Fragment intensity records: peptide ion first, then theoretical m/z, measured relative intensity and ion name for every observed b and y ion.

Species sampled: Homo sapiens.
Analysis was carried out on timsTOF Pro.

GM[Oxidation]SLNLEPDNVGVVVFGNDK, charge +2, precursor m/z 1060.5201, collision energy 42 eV
#1 (262.140, 42) <y2>
#2 (292.096, 100) <b3>
#3 (405.180, 60) <b4>
#4 (433.204, 33) <y4>
#5 (519.223, 18) <b5>
#6 (580.273, 47) <y5>
#7 (632.307, 8) <b6>
#8 (679.341, 18) <y6>
#9 (761.350, 97) <b7>
#10 (778.409, 60) <y7>
#11 (858.403, 73) <b8>
#12 (934.499, 29) <y9>
#13 (1033.568, 40) <y10>
#14 (1087.472, 90) <b10>
#15 (1147.611, 42) <y11>
#16 (1186.541, 24) <b11>
#17 (1359.690, 49) <y13>
#18 (1488.733, 40) <y14>

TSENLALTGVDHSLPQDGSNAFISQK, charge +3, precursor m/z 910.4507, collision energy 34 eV
#1 (362.203, 62) <y3>
#2 (432.173, 21) <b4>
#3 (545.257, 85) <b5>
#4 (597.791, 21) <y11^2>
#5 (616.294, 18) <b6>
#6 (622.356, 48) <y5>
#7 (646.318, 100) <y12^2>
#8 (719.862, 37) <b14^2>
#9 (729.378, 23) <b7>
#10 (746.376, 16) <y14^2>
#11 (807.436, 4) <y7>
#12 (832.418, 46) <b16^2>
#13 (889.931, 36) <b17^2>
#14 (894.468, 23) <y8>
#15 (921.953, 27) <y17^2>
#16 (950.463, 54) <y18^2>
#17 (951.489, 16) <y9>
#18 (986.515, 36) <b10>
#19 (1000.987, 35) <y19^2>
#20 (1057.529, 50) <y20^2>
#21 (1093.048, 16) <y21^2>
#22 (1149.590, 38) <y22^2>
#23 (1291.628, 32) <y12>
#24 (1438.717, 35) <b14>
#25 (1491.744, 21) <y14>

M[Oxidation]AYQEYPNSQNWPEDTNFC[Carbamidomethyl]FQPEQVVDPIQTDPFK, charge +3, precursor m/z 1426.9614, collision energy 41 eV
#1 (506.261, 84) <y4>
#2 (510.202, 84) <b4>
#3 (607.309, 84) <y5>
#4 (735.367, 62) <y6>
#5 (802.308, 59) <b6>
#6 (806.914, 100) <y14^2>
#7 (1013.403, 26) <b8>
#8 (1060.531, 52) <y9>
#9 (1228.494, 43) <b10>
#10 (1258.668, 32) <y11>
#11 (1376.134, 67) <y23^2>
#12 (1528.616, 64) <b12>

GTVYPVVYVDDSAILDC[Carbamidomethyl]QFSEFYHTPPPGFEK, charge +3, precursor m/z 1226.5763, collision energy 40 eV
#1 (258.145, 37) <b3>
#2 (421.208, 100) <b4>
#3 (518.261, 53) <b5>
#4 (617.329, 45) <b6>
#5 (716.398, 77) <b7>
#6 (879.461, 32) <b8>
#7 (1629.260, 37) <y28^2>

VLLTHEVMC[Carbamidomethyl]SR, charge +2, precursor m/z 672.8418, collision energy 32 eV
#1 (213.160, 99) <b2>
#2 (326.244, 97) <b3>
#3 (652.291, 100) <y5>
#4 (1019.440, 29) <y8>
#5 (1132.524, 66) <y9>

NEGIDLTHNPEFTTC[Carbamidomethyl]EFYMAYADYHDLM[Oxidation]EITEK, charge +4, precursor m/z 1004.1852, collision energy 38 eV
#1 (244.093, 33) <b2>
#2 (301.114, 45) <b3>
#3 (383.686, 49) <y6^2>
#4 (414.198, 15) <b4>
#5 (490.287, 48) <y4>
#6 (529.225, 28) <b5>
#7 (610.781, 100) <b11^2>
#8 (642.309, 31) <b6>
#9 (647.803, 14) <y10^2>
#10 (684.315, 54) <b12^2>
#11 (734.839, 33) <b13^2>
#12 (740.835, 32) <y12^2>
#13 (766.365, 24) <y6>
#14 (785.363, 18) <b14^2>
#15 (822.367, 42) <y13^2>
#16 (857.885, 36) <y14^2>
#17 (865.378, 9) <b15^2>
#18 (880.416, 3) <b8>
#19 (923.405, 18) <y15^2>
#20 (929.899, 22) <b16^2>
#21 (994.459, 28) <b9>
#22 (994.476, 13) <y8>
#23 (1004.937, 59) <y16^2>
#24 (1078.471, 32) <y17^2>
#25 (1142.992, 9) <y18^2>
#26 (1220.554, 17) <b11>
#27 (1223.008, 33) <y19^2>
#28 (1294.598, 7) <y10>
#29 (1324.056, 22) <y21^2>
#30 (1468.670, 9) <b13>

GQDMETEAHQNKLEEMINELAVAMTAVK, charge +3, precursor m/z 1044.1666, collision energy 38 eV
#1 (418.266, 13) <y4>
#2 (719.412, 55) <y7>
#3 (790.449, 77) <y8>
#4 (806.357, 95) <b14^2>
#5 (903.533, 12) <y9>
#6 (936.399, 97) <b16^2>
#7 (992.941, 88) <b17^2>
#8 (1114.483, 53) <b19^2>
#9 (1146.619, 100) <y11>